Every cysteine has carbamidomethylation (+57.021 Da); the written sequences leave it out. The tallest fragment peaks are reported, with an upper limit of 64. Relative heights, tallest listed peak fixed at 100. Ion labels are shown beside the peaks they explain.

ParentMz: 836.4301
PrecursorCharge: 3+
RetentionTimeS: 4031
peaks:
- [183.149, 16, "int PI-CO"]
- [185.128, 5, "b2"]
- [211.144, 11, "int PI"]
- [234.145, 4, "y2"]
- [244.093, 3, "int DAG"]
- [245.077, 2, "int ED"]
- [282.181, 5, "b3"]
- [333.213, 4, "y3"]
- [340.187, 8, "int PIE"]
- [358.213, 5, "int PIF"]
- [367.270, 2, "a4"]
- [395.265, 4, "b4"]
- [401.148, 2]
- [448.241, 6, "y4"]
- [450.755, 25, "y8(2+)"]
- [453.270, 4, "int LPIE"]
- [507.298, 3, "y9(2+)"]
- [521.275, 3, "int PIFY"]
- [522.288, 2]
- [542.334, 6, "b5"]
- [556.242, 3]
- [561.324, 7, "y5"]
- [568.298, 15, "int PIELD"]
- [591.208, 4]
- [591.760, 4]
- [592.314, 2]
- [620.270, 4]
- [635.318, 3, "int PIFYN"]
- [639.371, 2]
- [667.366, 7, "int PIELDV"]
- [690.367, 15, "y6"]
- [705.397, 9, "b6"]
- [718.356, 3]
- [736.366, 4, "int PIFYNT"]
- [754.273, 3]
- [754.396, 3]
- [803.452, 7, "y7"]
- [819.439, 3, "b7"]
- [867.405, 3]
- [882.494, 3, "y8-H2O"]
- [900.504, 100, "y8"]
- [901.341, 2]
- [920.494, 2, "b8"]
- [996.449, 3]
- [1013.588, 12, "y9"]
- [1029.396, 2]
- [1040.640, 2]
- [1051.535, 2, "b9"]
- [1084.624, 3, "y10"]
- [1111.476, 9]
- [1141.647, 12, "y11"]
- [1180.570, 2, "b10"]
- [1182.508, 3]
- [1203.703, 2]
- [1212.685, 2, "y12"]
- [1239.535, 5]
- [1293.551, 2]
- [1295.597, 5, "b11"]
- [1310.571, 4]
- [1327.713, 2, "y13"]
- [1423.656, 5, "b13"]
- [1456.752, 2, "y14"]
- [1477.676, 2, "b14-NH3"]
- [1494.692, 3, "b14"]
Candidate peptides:
- IAPIFYNTMEDAGALPIELDVSK - 0.99
Intensity explained: 84% | Bond coverage: 20 of 22 | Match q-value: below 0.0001 | Protein match: Aconitate hydratase B (acnB, Q0K3Q9) | Organism: Cupriavidus necator | Precursor neutral mass: 2506.268 Da | Stretches of unproven order: I1-A2, S22-K23

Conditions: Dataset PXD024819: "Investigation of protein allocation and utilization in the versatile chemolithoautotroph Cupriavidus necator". Organism of origin: Cupriavidus necator H16. Experimental condition: strain: H16 (DSM 428); genome: GCA_000009285.2; material: whole cells; setting: chemostat steady state; medium: minimal medium, ammonium limitation (fructose carbon source); dilution rate: 0.25 per hour. The protease used was trypsin. Run on Q Exactive HF, fragmented with HCD.